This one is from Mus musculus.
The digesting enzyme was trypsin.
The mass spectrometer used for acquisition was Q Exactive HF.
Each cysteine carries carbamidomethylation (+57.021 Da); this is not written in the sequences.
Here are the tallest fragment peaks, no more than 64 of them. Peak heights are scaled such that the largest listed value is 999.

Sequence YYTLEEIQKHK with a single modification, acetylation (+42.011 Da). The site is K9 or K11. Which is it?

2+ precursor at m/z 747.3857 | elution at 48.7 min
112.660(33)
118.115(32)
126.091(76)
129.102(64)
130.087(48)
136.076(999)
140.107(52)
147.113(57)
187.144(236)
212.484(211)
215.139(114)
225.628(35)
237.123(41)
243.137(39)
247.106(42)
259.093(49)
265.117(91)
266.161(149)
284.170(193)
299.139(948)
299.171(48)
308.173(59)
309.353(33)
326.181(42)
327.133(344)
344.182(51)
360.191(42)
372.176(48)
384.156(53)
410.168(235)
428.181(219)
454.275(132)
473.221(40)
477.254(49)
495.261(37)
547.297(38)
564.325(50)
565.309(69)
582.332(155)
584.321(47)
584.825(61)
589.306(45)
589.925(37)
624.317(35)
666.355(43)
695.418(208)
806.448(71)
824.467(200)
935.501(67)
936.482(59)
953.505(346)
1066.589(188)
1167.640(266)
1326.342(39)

The position is K9, as in YYTLEEIQK[Acetyl]HK. The ion evidence from y1 at 147.113 and y2 at 284.170 matches a modified K9 and not a modification on K11.

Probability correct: 99%
Peak annotations:
mz,ion
136.076,immonium Y
299.139,a2
953.505,y7
327.133,b2
1167.640,y9
187.144,int TL-CO
410.168,b3-H2O
428.181,b3
695.418,y5
824.467,y6
284.170,y2
1066.589,y8
582.332,y4
266.161,y2-H2O
454.275,y3
215.139,int TL
265.117,int YT
126.091,immonium K(ac)-NH3
806.448,y6-H2O
565.309,y4-NH3
935.501,y7-H2O
129.102,y1-H2O
584.825,y9++ 13C
308.173,int K[Acetyl]H
936.482,y7-NH3
147.113,y1
344.182,int TLE
564.325,y4-H2O
259.093,int EE
477.254,y7++
130.087,y1-NH3
299.171,int QK[Acetyl]
372.176,int LEE
584.321,y9++
247.106,int YT-H2O
237.123,int YT-CO
473.221,int TLEE